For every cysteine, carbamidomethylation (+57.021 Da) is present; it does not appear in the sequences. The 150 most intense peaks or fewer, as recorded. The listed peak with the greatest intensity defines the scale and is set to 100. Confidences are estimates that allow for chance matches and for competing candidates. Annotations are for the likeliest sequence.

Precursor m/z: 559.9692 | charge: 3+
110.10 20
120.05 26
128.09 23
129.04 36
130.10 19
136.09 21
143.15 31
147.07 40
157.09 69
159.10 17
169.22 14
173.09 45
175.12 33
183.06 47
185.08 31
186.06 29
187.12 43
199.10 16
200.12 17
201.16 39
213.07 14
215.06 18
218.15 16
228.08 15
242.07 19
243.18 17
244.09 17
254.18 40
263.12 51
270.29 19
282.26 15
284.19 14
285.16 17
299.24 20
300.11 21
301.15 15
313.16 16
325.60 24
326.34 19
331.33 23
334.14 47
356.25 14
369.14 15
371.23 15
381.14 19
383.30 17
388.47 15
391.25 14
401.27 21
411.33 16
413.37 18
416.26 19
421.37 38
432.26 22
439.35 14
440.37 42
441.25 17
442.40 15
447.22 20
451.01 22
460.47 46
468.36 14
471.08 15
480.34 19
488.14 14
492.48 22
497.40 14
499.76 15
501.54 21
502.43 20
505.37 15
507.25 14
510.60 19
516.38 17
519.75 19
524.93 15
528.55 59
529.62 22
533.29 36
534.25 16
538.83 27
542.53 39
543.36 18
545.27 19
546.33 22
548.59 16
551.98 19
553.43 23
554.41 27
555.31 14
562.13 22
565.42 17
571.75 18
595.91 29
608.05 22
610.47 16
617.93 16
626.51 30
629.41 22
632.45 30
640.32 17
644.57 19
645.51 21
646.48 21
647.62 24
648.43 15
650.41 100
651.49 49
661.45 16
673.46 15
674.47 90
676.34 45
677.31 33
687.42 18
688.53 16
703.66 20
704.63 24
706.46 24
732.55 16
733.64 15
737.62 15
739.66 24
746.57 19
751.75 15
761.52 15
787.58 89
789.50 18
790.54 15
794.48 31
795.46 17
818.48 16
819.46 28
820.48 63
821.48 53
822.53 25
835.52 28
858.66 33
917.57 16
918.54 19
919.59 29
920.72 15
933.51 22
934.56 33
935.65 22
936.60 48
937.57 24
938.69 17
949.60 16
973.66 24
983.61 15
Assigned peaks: 175.12 is y1+ | 369.14 is y3+ | 440.37 is y4+ | 553.43 is y5+ | 650.41 is y6+ | 835.52 is y8+ | 936.60 is y9+ | 533.29 is y10++ | 647.62 is y12++ | 739.66 is y14++ | 201.16 is b2+ | 451.01 is b9++ | 632.45 is y6-H2O+ | 173.09 is a2+ | 157.09 is y1-H2O+ or y2++ | 110.10 is imm(H) | 441.25 is y4+ isotope | 651.49 is y6+ isotope | 937.57 is y9+ isotope
Suggested sequence: VTALDLETGQPIAGHR 99%
Formula: C72H120N22O24 | Theoretical neutral mass: 1676.8846 Da | Error: +0.7 ppm | Explained intensity: 18% | Cleavages seen: 11 of 15 | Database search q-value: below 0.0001 | Neutral mass: 1676.886 Da | Order taken from the database: V1-T2, A3-L4, D5-L6, G14-H15

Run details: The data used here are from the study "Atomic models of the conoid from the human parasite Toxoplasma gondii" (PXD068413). The origin of the sample is Toxoplasma gondii. Isolated conoid preparation run on 12% Bis-Tris SDS-PAGE, lanes cut into three sections and pooled, in-gel trypsin digestion; 2 h gradient on C18 CSH nanocolumn, Orbitrap Eclipse OT-IT-HCD. Digestion was done with trypsin. Instrument used: Orbitrap Eclipse. Low-resolution MS/MS; allow 0.5 m/z on fragment masses.